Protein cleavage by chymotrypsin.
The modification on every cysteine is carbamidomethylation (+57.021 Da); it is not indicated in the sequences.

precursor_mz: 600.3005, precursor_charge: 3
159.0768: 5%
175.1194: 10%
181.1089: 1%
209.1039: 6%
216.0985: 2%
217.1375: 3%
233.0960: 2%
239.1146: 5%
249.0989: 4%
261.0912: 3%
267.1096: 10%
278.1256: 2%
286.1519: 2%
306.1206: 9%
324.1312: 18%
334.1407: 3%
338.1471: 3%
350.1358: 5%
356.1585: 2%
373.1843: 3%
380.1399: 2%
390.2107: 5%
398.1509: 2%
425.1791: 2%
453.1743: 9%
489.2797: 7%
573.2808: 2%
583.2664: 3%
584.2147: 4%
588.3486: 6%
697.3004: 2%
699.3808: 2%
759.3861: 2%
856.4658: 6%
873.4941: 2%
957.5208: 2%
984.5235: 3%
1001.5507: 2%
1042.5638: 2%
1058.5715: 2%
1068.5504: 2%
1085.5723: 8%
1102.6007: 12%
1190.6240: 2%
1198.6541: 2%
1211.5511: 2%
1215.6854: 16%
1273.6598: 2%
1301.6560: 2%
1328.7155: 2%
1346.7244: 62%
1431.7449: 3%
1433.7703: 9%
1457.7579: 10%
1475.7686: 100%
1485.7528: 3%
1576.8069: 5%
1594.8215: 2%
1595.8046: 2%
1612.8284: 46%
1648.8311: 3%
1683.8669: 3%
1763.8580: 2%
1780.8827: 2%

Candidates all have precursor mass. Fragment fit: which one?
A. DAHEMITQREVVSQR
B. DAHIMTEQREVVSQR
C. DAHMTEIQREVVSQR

DAHEMITQREVVSQR, option A.

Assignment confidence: very high, 99%
Fragment matches: a2 (159.0768), y1 (175.1194), AH-CO internal (181.1089), AH internal (209.1039), SQ internal (216.0985), EM-CO internal (233.0960), HE-CO internal (239.1146), HE-H2O internal (249.0989), EM internal (261.0912), HE internal (267.1096), y2-NH3 (286.1519), b3-H2O (306.1206), b3 (324.1312), AHE internal (338.1471), y3-NH3 (373.1843), HEM-H2O internal (380.1399), y3 (390.2107), HEM internal (398.1509), a4 (425.1791), b4 (453.1743), y4 (489.2797), b5 (584.2147), y5 (588.3486), b6 (697.3004), y6-H2O (699.3808), y7-NH3 (856.4658), y7 (873.4941), y8-NH3 (984.5235), y8 (1001.5507), y9-NH3 (1085.5723), y9 (1102.6007), y10-NH3 (1198.6541), b10 (1211.5511), y10 (1215.6854), y11-H2O (1328.7155), y11 (1346.7244), y12-H2O (1457.7579), y12 (1475.7686), y13-H2O (1594.8215), y13-NH3 (1595.8046), y13 (1612.8284), y14 (1683.8669)